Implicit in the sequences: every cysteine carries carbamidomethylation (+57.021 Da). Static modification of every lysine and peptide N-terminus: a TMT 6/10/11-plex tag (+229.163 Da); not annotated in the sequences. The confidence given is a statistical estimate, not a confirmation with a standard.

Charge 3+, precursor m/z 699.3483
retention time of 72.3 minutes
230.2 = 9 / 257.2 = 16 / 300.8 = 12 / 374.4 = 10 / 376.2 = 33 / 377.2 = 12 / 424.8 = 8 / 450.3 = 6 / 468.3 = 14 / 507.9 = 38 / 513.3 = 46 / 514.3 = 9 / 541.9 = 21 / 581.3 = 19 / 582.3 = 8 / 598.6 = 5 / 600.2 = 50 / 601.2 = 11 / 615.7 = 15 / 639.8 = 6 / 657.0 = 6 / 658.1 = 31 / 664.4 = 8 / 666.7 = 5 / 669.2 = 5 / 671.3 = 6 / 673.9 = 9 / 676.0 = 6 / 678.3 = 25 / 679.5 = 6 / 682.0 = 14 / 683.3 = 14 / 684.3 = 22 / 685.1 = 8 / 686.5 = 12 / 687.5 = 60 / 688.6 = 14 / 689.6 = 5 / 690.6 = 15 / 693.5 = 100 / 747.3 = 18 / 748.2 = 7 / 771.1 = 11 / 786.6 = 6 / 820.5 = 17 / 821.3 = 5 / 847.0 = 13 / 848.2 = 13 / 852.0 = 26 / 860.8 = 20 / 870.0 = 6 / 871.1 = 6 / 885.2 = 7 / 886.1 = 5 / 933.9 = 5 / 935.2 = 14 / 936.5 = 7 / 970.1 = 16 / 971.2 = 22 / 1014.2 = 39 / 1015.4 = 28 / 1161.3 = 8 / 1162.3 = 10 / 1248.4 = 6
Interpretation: FCFSNEFSTFSHK
Certainty: confident, 99%
Mods: only the fixed ones
Molecular formula: C91[13C]8H140N20[15N]2O26S
Calculated mass: 2095.0239 Da
Precursor error: -0.4 ppm
Matched intensity: 57%
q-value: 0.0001
Species: Mus musculus
Measured neutral mass: 2095.023 Da
Labelled peaks:
230.2 = 9 <?> / 257.2 = 16 <y2(2+)> / 300.8 = 12 <y3(2+)> / 374.4 = 10 <y4(2+)> / 376.2 = 33 <y1> / 377.2 = 12 <?> / 424.8 = 8 <y5(2+)> / 450.3 = 6 <?> / 468.3 = 14 <y6(2+)> / 507.9 = 38 <b6(2+)> / 513.3 = 46 <y2> / 514.3 = 9 <y2 isotope> / 541.9 = 21 <y7(2+)> / 581.3 = 19 <b7(2+)> / 582.3 = 8 <?> / 598.6 = 5 <?> / 600.2 = 50 <y3> / 601.2 = 11 <y3 isotope> / 615.7 = 15 <b8-H2O(2+)> / 639.8 = 6 <?> / 657.0 = 6 <?> / 658.1 = 31 <?> / 664.4 = 8 <?> / 666.7 = 5 <?> / 669.2 = 5 <?> / 671.3 = 6 <?> / 673.9 = 9 <?> / 676.0 = 6 <?> / 678.3 = 25 <?> / 679.5 = 6 <?> / 682.0 = 14 <?> / 683.3 = 14 <?> / 684.3 = 22 <b3> / 685.1 = 8 <b3 isotope> / 686.5 = 12 <?> / 687.5 = 60 <?> / 688.6 = 14 <?> / 689.6 = 5 <?> / 690.6 = 15 <?> / 693.5 = 100 <p-H2O(3+)> / 747.3 = 18 <y4> / 748.2 = 7 <y4 isotope> / 771.1 = 11 <?> / 786.6 = 6 <?> / 820.5 = 17 <?> / 821.3 = 5 <?> / 847.0 = 13 <?> / 848.2 = 13 <?> / 852.0 = 26 <b12-H2O(2+) or y12-NH3(2+)> / 860.8 = 20 <b12(2+) or y12(2+)> / 870.0 = 6 <?> / 871.1 = 6 <?> / 885.2 = 7 <b5> / 886.1 = 5 <?> / 933.9 = 5 <?> / 935.2 = 14 <?> / 936.5 = 7 <?> / 970.1 = 16 <?> / 971.2 = 22 <?> / 1014.2 = 39 <b6> / 1015.4 = 28 <b6 isotope> / 1161.3 = 8 <b7> / 1162.3 = 10 <?> / 1248.4 = 6 <b8>

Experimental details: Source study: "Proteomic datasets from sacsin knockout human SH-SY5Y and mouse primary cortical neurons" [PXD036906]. Species sampled: Mus musculus. The sample was digested using trypsin. These are CID spectra. Fragments were measured at unit resolution, so match them within 0.5 m/z.